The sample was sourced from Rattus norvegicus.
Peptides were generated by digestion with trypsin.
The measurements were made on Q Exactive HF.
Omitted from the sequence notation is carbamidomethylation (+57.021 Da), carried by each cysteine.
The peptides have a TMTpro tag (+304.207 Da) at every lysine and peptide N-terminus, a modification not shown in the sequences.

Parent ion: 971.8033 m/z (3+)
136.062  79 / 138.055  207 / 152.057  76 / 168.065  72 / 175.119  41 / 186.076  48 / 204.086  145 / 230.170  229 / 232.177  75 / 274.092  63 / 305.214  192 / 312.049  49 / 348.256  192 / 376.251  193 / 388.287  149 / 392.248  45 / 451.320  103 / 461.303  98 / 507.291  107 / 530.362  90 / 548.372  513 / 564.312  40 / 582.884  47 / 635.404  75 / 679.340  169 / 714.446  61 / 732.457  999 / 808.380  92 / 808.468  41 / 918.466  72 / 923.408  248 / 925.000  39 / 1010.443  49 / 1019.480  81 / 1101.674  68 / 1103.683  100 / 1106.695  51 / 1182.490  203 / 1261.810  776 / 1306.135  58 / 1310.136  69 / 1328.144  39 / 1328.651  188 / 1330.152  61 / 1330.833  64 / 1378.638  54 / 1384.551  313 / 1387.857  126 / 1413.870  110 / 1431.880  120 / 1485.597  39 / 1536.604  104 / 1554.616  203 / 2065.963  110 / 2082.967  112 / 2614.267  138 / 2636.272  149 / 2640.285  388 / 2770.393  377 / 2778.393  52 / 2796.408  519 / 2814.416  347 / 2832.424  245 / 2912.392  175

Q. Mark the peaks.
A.
| m/z | ion |
|---|---|
| 451.320 | y(1)+ |
| 548.372 | y(2)+ |
| 635.404 | y(3)+ |
| 732.457 | y(4)+ |
| 582.884 | y(5)++ |
| 1261.810 | y(6)+ |
| 376.251 | b(1)+ |
| 507.291 | b(2)+ |
| 564.312 | b(3)+ |
| 679.340 | b(4)+ |
| 808.380 | b(5)+ |
| 923.408 | b(6)+ |
| 1010.443 | b(7)+ |
| 1182.490 | b(9)+ |
| 1384.551 | b(11)+ |
| 1485.597 | b(12)+ |
| 530.362 | y(2)-H2O+ |
| 714.446 | y(4)-H2O+ |
| 1330.833 | y(7)-H3PO4+ |
| 1431.880 | y(8)-H3PO4+ |
| 1554.616 | b(13)-H3PO4+ |
| 348.256 | a(1)+ |
| 305.214 | whole tag |

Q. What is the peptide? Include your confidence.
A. AMGDEDSGDSDTS(ph)PKPSPK
Assignment confidence: high

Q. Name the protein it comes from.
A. Disks large-associated protein 1 (Dlgap1, P97836), residues 356 to 374.

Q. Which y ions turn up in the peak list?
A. y1, y2, y3, y4, y5 and y6.